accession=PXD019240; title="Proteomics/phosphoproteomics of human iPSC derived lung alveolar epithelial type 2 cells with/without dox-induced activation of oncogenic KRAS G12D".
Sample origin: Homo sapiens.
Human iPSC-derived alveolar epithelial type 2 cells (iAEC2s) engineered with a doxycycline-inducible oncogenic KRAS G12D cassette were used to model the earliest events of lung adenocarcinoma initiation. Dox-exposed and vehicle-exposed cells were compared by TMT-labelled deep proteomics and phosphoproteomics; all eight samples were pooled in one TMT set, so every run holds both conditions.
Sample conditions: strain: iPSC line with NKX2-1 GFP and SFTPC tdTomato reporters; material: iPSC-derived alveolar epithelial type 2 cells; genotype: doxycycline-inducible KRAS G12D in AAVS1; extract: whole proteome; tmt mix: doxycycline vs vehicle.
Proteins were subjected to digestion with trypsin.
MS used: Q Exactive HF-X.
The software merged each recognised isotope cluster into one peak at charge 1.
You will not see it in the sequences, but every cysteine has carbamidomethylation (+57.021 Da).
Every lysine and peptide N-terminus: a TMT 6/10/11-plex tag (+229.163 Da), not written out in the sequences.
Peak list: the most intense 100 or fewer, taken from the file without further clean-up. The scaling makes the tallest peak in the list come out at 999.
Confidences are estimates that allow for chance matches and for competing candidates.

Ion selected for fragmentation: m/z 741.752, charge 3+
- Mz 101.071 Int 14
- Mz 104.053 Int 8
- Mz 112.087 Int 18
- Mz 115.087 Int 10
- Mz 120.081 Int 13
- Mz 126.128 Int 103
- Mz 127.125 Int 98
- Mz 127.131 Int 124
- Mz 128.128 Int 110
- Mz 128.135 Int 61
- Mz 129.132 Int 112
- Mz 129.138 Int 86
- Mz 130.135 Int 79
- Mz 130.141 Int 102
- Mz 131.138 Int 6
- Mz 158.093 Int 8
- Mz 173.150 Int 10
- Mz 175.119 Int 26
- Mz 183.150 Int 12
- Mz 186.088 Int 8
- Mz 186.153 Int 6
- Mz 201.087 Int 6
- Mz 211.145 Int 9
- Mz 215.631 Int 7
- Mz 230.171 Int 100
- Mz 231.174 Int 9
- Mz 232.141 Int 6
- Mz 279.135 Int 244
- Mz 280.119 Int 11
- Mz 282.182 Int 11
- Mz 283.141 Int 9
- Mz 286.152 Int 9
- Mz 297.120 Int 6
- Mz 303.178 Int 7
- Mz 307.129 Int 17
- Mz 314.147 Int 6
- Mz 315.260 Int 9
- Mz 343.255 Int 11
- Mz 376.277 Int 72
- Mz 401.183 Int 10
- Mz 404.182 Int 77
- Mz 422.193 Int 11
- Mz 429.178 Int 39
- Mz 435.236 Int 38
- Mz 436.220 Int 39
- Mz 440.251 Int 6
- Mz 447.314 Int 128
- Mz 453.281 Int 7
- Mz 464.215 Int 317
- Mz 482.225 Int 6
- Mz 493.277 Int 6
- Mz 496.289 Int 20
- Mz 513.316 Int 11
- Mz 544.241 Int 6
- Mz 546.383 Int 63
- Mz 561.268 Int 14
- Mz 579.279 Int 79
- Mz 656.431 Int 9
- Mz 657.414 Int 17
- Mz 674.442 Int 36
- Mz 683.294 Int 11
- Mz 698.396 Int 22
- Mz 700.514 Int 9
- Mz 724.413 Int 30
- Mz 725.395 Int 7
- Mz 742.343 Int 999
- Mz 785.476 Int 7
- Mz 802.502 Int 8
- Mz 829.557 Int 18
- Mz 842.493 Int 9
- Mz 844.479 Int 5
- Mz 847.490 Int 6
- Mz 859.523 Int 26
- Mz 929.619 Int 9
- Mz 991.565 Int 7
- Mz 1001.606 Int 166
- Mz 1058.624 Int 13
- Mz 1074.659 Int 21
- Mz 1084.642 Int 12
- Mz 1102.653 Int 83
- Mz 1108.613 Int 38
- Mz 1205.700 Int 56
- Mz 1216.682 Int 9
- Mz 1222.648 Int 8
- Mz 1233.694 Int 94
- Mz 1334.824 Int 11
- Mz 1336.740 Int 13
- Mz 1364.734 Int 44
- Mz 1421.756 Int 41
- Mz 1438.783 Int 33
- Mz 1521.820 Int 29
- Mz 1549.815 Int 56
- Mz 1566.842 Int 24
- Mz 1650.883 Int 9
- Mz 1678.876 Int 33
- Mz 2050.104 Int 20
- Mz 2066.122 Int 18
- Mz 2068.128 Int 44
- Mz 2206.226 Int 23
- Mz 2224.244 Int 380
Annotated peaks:
  101.071 imm. Q
  104.053 imm. M
  126.128 tag reporter
  127.125 tag reporter
  127.131 tag reporter
  128.128 tag reporter
  128.135 tag reporter
  129.132 tag reporter
  129.138 tag reporter
  130.135 tag reporter
  130.141 tag reporter
  131.138 tag reporter
  230.171 whole tag
  231.174 whole tag 13C
  314.147 internal GQQ
  315.260 a1+
  343.255 b1+
  376.277 y1+
  447.314 y2+
  546.383 y3+
  656.431 y4-H2O+
  657.414 y4-NH3+
  674.442 y4+
  700.514 b2+
  785.476 y5-NH3+
  802.502 y5+
  829.557 b3+
  842.493 y6-NH3+
  859.523 y6+
  1001.606 b5+
  1074.659 a6+
  1084.642 b6-H2O+
  1102.653 b6+
  1205.700 a7+
  1222.648 y9+
  1233.694 b7+
  1336.740 a8+
  1364.734 b8+
  1421.756 b9+
  1521.820 a10+
  1549.815 b10+
Possible identities:
* LKEGDTMMGQQVAK (99%)
PTMs: only the fixed ones | Elemental formula: C87[13C]12H170N21[15N]3O28S2 | Explained intensity: 42% | Cleavages seen: 12 of 13 | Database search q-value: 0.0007 | Species: Homo sapiens | Precursor neutral mass: 2222.234 Da | Stretches of unproven order: G4-D5